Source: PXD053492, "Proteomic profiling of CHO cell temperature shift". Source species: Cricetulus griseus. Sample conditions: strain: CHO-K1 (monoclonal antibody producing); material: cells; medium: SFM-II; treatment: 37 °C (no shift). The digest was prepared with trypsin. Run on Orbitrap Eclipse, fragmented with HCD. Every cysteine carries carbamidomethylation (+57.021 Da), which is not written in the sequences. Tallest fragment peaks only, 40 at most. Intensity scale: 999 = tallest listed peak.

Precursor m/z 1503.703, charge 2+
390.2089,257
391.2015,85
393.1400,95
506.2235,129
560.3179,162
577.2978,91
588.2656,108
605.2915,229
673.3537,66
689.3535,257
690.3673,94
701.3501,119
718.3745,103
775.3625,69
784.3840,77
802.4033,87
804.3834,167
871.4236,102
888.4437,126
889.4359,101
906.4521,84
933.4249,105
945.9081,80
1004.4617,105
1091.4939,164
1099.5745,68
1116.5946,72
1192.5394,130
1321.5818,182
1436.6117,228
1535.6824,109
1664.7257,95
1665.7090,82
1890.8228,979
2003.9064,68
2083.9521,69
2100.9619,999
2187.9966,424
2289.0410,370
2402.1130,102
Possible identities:
1) VLDNYLTSPLPEEVDETSAEDEGISQR (high)
PTMs: none
Molecular formula: C127H200N32O52
Matched intensity: 92%
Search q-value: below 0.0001
Neutral mass: 3005.391 Da
Order not shown by the fragments: V1-Y5, P11-E12, G23-I24, S25-R27
Fragment assignments: 390.21 (y(3)) | 393.14 (DNY internal) | 506.22 (LDNY internal) | 560.32 (y(5)) | 577.30 (a(5)) | 588.27 (b(5)-NH3) | 605.29 (b(5)) | 689.35 (y(6)) | 701.35 (b(6)-NH3) | 718.37 (b(6)) | 802.40 (b(7)-NH3) | 804.38 (y(7)) | 888.44 (b(8)-H2O) | 889.44 (b(8)-NH3) | 906.45 (b(8)) | 933.42 (y(8)) | 945.91 (y(17)^2+) | 1004.46 (y(9)) | 1091.49 (y(10)) | 1099.57 (b(10)-NH3) | 1116.59 (b(10)) | 1192.54 (y(11)) | 1321.58 (y(12)) | 1436.61 (y(13)) | 1535.68 (y(14)) | 1664.73 (y(15)) | 1890.82 (y(17)) | 2003.91 (y(18)) | 2083.95 (y(19)-NH3) | 2100.96 (y(19)) | 2188.00 (y(20)) | 2289.04 (y(21)) | 2402.11 (y(22))